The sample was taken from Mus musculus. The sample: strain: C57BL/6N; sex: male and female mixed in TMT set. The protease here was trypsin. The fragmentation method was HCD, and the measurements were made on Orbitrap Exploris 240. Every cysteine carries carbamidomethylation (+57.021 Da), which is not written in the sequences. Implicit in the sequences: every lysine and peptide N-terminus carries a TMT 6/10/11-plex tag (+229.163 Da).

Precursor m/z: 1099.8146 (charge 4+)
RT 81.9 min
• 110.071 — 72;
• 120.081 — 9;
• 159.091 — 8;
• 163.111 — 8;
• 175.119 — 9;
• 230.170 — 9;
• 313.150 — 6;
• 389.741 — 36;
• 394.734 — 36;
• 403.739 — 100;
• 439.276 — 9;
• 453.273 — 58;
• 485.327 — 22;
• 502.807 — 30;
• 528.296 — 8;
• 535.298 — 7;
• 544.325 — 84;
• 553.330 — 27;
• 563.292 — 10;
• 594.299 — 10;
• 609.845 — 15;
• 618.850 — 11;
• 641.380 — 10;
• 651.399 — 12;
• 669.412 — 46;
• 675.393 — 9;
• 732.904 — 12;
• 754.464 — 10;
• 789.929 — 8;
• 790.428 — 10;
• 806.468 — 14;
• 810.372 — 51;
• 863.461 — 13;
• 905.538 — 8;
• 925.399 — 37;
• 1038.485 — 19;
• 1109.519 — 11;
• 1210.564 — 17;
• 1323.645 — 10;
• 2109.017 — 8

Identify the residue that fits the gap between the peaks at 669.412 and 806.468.
The spacing comes out at 137.056. That corresponds to histidine (H), residue mass 137.059.

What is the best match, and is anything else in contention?
AALPSHVVTMLDNFPTNLHPMSQLSAAITALN[Deamidated]SESNFAR
Certainty: confident
Other candidates: none in contention

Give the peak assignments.
110.071 → imm(H)
120.081 → imm(F)
175.119 → y1
230.170 → whole tag
313.150 → internal PTN
394.734 → b6-H2O^2
403.739 → b6^2
453.273 → b7^2
485.327 → b3
502.807 → b8^2
544.325 → b9-H2O^2
553.330 → b9^2
563.292 → internal PTNLH
594.299 → y5
609.845 → b10-H2O^2
618.850 → b10^2
651.399 → b5-H2O
669.412 → b5
675.393 → b11^2
732.904 → b12^2
789.929 → b13^2
790.428 → b13^2 M+1
806.468 → b6
810.372 → y7
863.461 → b14^2
905.538 → b7
925.399 → y8
1038.485 → y9
1109.519 → y10
1210.564 → y11
1323.645 → y12
2109.017 → y20

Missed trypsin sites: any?
Missed sites: 0.